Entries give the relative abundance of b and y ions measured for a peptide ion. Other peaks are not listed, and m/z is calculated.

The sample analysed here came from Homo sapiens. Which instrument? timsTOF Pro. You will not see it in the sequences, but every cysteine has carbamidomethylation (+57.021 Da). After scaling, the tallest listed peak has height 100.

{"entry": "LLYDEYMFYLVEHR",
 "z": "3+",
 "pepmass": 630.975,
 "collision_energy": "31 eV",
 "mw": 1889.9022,
 "ms2": {"312.178": [100, "y2"], "441.220": [55, "y3"], "540.289": [45, "y4"], "653.373": [51, "y5"], "797.372": [45, "b6"], "832.874": [63, "y12^2"], "963.505": [18, "y7"], "1094.545": [16, "y8"]}}

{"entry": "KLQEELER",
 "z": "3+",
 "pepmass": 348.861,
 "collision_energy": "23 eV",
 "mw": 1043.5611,
 "ms2": {"242.186": [73, "b2"], "304.162": [61, "y2"], "370.245": [100, "b3"], "417.246": [70, "y3"], "499.287": [50, "b4"], "546.288": [49, "y4"], "628.330": [41, "b5"], "675.331": [14, "y5"]}}

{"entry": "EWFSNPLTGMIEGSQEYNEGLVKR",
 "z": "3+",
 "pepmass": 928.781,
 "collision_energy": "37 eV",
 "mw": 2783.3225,
 "ms2": {"463.198": [74, "b3"], "550.230": [71, "b4"], "572.388": [32, "y5"], "618.323": [80, "y10^2"], "664.273": [48, "b5"], "701.430": [45, "y6"], "811.413": [100, "y14^2"], "815.473": [8, "y7"], "905.444": [57, "y16^2"], "955.967": [73, "y17^2"], "1012.510": [74, "y18^2"], "1061.036": [69, "y19^2"], "1161.573": [47, "y21^2"], "1235.108": [52, "y22^2"]}}

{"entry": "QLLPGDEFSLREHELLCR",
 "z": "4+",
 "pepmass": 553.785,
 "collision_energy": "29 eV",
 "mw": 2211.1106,
 "ms2": {"335.150": [56, "y2"], "355.234": [45, "b3"], "414.213": [79, "y6^2"], "448.234": [78, "y3"], "509.308": [74, "b5"], "556.785": [7, "y8^2"], "561.318": [58, "y4"], "613.327": [60, "y9^2"], "624.335": [55, "b6"], "656.843": [26, "y10^2"], "690.360": [90, "y5"], "730.377": [92, "y11^2"], "753.378": [48, "b7"], "794.899": [96, "y12^2"], "827.419": [51, "y6"], "852.412": [97, "y13^2"], "880.923": [100, "y14^2"], "929.449": [20, "y15^2"], "956.462": [56, "y7"], "1019.507": [38, "b17^2"], "1042.533": [31, "y17^2"], "1256.663": [59, "b11"]}}

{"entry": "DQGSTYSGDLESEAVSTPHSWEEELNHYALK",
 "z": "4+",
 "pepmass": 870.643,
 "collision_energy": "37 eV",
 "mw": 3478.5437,
 "ms2": {"244.093": [50, "b2"], "260.197": [48, "y2"], "301.114": [100, "b3"], "331.234": [36, "y3"], "489.194": [50, "b5"], "494.297": [14, "y4"], "631.356": [40, "y5"], "652.257": [38, "b6"], "739.289": [66, "b7"], "745.399": [22, "y6"], "796.311": [60, "b8"], "858.483": [41, "y7"], "876.921": [56, "y14^2"], "911.338": [64, "b9"], "927.444": [43, "y15^2"], "970.961": [79, "y16^2"], "987.526": [14, "y8"], "1020.495": [47, "y17^2"], "1024.422": [34, "b10"], "1056.013": [61, "y18^2"], "1120.535": [55, "y19^2"], "1153.464": [18, "b11"], "1164.051": [50, "y20^2"], "1228.572": [35, "y21^2"], "1240.496": [40, "b12"], "1245.611": [14, "y10"], "1342.627": [42, "y23^2"], "1431.690": [25, "y11"]}}

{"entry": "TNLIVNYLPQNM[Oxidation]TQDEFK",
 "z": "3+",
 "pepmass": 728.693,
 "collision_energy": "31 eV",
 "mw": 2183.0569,
 "ms2": {"329.182": [99, "b3"], "442.266": [73, "b4"], "627.277": [63, "y10^2"], "655.377": [45, "b6"], "683.819": [83, "y11^2"], "765.351": [57, "y12^2"], "818.441": [52, "b7"], "822.372": [71, "y13^2"], "871.906": [48, "y14^2"], "928.448": [78, "y15^2"], "931.525": [34, "b8"], "984.990": [100, "y16^2"]}}

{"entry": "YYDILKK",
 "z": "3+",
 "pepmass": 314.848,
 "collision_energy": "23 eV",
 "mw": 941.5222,
 "ms2": {"275.208": [100, "y2"], "388.292": [68, "y3"], "442.161": [38, "b3"], "501.376": [74, "y4"], "616.403": [76, "y5"]}}